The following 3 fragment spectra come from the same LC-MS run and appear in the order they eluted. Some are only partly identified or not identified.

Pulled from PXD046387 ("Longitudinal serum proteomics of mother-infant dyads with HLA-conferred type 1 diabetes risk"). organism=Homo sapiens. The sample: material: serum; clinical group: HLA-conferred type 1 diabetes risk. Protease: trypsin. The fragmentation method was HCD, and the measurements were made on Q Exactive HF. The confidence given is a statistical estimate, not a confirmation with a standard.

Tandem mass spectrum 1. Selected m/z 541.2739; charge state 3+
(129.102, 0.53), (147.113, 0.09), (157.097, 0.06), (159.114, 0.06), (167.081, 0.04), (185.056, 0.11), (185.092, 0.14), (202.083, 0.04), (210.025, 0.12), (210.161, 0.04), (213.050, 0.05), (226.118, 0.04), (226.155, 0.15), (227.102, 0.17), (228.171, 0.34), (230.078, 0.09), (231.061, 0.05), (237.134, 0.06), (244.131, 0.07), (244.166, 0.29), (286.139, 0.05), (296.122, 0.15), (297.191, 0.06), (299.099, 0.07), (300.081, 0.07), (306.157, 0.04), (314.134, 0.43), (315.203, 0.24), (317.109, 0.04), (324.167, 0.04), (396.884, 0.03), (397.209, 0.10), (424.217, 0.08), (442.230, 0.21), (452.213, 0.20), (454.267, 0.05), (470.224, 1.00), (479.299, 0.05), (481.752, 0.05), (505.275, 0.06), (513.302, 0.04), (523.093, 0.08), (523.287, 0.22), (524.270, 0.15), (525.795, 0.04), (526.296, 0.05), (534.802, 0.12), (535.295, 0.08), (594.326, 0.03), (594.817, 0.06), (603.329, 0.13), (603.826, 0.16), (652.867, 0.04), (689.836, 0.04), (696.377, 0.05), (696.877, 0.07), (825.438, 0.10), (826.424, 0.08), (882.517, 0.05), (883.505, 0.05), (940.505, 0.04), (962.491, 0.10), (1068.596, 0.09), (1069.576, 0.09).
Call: DNSVHWERPQ[Deamidated]KPK - very low or DN[Deamidated]SVHWERPQKPK - very low
These differ only in where the modification sits.
Measured neutral mass: 1620.800 Da
What each peak is (top candidate): 129.102: y1-H2O; 147.113: y1; 202.083: a2; 213.050: b2-NH3; 226.155: y2-H2O; 230.078: b2; 244.166: y2; 299.099: b3-H2O; 300.081: b3-NH3; 317.109: b3; 526.296: y8-H2O++; 535.295: y8++; 594.817: y9-H2O++; 603.826: y9++; 689.836: b11++; 696.877: y11++; 883.505: y7; 1069.576: y8

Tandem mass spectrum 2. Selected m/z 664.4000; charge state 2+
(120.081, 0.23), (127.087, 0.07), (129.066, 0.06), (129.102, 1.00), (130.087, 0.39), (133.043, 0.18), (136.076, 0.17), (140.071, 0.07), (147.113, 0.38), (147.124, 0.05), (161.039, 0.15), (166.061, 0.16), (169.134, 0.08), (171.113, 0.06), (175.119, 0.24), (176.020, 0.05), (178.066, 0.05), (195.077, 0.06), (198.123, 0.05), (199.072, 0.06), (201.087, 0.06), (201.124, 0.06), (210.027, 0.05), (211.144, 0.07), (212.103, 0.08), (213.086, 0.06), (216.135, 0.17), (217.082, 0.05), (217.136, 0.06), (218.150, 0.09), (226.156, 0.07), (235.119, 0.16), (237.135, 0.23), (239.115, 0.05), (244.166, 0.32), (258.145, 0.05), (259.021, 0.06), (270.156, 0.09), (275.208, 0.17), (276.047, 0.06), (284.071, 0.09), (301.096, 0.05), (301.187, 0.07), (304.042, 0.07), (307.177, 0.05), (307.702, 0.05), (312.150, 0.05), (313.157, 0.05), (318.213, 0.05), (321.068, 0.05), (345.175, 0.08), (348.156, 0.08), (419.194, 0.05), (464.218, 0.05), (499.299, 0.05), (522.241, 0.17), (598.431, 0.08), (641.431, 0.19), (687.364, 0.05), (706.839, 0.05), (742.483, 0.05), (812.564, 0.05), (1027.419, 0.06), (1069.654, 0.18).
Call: SKEQLTPLIK[Carbamyl]K - fairly high
PTMs: carbamylation on K10
Molecular formula: C59H106N16O18
Bonds covered: 6 of 10
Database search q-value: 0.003
Organism: Homo sapiens
Measured neutral mass: 1326.785 Da
What each peak is: 129.102: y1-H2O; 130.087: y1-NH3; 147.113: y1; 198.123: b2-H2O; 216.135: b2; 301.187: y2-NH3; 318.213: y2; 345.175: b3; 641.431: y5; 687.364: b6; 742.483: y6

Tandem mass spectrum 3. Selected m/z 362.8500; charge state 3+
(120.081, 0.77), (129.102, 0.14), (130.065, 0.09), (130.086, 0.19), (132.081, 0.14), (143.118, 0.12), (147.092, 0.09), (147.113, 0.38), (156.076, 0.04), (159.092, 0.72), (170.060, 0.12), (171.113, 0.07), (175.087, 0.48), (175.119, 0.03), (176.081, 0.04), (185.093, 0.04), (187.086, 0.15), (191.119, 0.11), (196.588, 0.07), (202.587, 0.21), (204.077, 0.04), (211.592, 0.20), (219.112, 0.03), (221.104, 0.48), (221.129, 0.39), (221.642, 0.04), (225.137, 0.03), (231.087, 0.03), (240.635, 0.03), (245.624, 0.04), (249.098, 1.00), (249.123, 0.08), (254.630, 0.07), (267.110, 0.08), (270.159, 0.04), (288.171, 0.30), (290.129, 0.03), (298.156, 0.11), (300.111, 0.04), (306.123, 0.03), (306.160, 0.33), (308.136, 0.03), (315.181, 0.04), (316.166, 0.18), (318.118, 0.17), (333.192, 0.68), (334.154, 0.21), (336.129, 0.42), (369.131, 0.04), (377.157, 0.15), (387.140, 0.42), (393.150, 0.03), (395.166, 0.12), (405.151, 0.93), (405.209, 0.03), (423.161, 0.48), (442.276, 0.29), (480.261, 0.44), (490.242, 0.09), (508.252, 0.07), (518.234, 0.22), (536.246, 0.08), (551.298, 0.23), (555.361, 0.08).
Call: [Glu->pyro-Glu]-EHSSLAFWK - medium
Measured neutral mass: 1085.528 Da
What each peak is: 120.081: imm(F); 129.102: y1-H2O; 130.086: y1-NH3; 147.113: y1; 159.092: imm(W); 191.119: internal AF-CO; 219.112: internal AF; 221.104: a2; 231.087: b2-H2O; 240.635: y3++; 249.098: b2; 306.160: internal FW-CO; 308.136: a3; 315.181: y2-H2O; 316.166: y2-NH3; 318.118: b3-H2O; 333.192: y2; 334.154: internal FW; 336.129: b3; 395.166: a4; 405.151: b4-H2O; 423.161: b4; 480.261: y3; 508.252: a5; 518.234: b5-H2O; 536.246: b5; 551.298: y4